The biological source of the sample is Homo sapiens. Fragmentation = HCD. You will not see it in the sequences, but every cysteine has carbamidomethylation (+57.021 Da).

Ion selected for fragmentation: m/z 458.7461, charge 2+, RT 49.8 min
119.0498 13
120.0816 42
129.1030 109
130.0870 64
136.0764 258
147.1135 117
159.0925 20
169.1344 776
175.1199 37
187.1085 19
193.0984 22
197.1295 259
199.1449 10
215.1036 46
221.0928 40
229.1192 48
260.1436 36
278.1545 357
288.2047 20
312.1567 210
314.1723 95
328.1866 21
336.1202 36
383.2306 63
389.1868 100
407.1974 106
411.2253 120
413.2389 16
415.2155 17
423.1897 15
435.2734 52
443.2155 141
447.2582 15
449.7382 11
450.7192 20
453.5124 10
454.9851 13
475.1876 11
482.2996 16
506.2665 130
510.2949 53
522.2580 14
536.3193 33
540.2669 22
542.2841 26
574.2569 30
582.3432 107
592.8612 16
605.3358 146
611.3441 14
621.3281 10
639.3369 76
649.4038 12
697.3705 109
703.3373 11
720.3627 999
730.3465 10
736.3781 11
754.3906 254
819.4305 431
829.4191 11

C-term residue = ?
Lysine [K].

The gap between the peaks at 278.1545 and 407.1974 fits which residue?
Peak-to-peak difference 129.0429; matches glutamate (E), residue mass 129.0426.

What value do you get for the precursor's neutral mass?
Computed: 915.478 Da. Method: (m/z − 1.00728) × 2.

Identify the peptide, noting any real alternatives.
#1 PVDVVEMK (almost certain, 99%)

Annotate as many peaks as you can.
129.1030 → y(1)-18
130.0870 → y(1)-17
147.1135 → y(1)
169.1344 → a(2)
187.1085 → int VD-28
197.1295 → b(2)
199.1449 → int VV
215.1036 → int VD
229.1192 → int VE
260.1436 → y(2)-18
278.1545 → y(2)
312.1567 → b(3)
314.1723 → int VDV
328.1866 → int VVE
383.2306 → a(4)
389.1868 → y(3)-18
407.1974 → y(3)
411.2253 → b(4)
413.2389 → int VDVV
443.2155 → int DVVE
449.7382 → prec-18(2+)
482.2996 → a(5)
506.2665 → y(4)
510.2949 → b(5)
605.3358 → y(5)
611.3441 → a(6)
621.3281 → b(6)-18
639.3369 → b(6)
703.3373 → y(6)-17
720.3627 → y(6)
819.4305 → y(7)
Likely also present: YGDFFIR, 2+, precursor 459.23. Ions: y(1) 175.1199, b(2) 221.0928, y(2) 288.2047, b(3) 336.1202, y(3) 435.2734, y(4) 582.3432, y(5) 697.3705, y(6) 754.3906